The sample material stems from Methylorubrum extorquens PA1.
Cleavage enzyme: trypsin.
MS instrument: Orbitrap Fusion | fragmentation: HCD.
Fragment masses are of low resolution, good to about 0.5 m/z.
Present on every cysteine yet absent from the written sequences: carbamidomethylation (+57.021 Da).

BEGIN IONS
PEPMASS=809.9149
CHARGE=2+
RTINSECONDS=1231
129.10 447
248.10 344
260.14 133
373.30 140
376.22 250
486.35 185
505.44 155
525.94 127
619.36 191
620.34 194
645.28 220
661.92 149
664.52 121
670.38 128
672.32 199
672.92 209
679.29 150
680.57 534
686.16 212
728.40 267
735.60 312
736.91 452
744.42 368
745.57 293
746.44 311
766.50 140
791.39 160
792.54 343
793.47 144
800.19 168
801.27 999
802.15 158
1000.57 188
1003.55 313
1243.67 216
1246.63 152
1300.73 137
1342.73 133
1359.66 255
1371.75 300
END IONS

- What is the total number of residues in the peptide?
  Peptide length = 14 residues.

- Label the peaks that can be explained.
  y2 +TK = 248.10, y4 +GA = 376.22, y5 +E = 505.44, y6 +N = 619.36, y9 +IRD = 1003.55, y11 +NE = 1246.63, y12 +L = 1359.66, y12^2 = 680.57, y13^2 +K = 744.42, b2 +MK = 260.14, b3 +L = 373.30, b8 = 1000.57, b10 +NE = 1243.67, b11 +G = 1300.73, b12 +A = 1371.75, b13^2 +T = 736.91, y1-H2O = 129.10, y12-NH3 = 1342.73, y13-H2O^2 = 735.60, precursor-H2O^2 = 801.27

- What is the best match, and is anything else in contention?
  1) MKLNEIRDNEGATK (prob. 99%)

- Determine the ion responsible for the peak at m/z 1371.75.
  m/z 1371.75 is assigned as b12, that is, the first 12 residues (MKLNEIRDNEGA), charge 1+.

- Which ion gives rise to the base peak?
  The signal at m/z 801.27 is annotated precursor-H2O^2: the whole peptide after loss of water.